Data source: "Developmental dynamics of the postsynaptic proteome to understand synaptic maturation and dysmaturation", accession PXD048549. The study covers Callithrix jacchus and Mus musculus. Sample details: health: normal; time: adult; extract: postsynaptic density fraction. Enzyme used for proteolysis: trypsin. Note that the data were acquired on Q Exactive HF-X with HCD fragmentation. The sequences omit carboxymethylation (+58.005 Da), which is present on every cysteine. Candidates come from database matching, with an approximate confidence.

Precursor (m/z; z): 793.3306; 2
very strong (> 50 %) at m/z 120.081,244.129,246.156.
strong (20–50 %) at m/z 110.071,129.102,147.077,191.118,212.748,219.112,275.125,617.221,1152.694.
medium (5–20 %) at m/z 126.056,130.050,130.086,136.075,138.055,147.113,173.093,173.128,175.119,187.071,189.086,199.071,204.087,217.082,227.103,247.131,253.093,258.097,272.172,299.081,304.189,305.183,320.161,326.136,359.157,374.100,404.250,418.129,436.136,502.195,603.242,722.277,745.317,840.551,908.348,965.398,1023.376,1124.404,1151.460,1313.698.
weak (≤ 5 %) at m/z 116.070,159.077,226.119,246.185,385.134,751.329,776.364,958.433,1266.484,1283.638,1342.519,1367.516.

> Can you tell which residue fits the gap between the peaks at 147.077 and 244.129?
Difference 97.052, in line with proline (P) (residue mass 97.053).

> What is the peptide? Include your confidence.
FATDGEGYKPCDPQ
Certainty: confident

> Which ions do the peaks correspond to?
| m/z | ion |
|---|---|
| 147.077 | y1 |
| 244.129 | y2 |
| 359.157 | y3 |
| 617.221 | y5 |
| 745.317 | y6 |
| 965.398 | y8 |
| 1151.460 | y10 |
| 1266.484 | y11 |
| 1367.516 | y12 |
| 219.112 | b2 |
| 320.161 | b3 |
| 1342.519 | b12 |
| 130.050 | y1-NH3 |
| 226.119 | y2-H2O |
| 227.103 | y2-NH3 |
| 603.242 | b6-H2O |
| 191.118 | a2 |
| 159.077 | internal-GE-CO |
| 173.093 | internal-AT |
| 187.071 | internal-GE |
| 189.086 | internal-TD-CO |
| 199.071 | internal-TD-H2O |
| 217.082 | internal-TD |
| 374.100 | internal-PCD |
| 502.195 | internal-KPCD |
| 120.081 | imm F |
| 136.075 | imm Y |

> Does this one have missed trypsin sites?
No.

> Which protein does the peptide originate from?
Spectrin beta chain, non-erythrocytic 1 (Sptbn1, Q62261, Mus musculus), residues 594 to 607 (not unique: other genes encoding it, 1).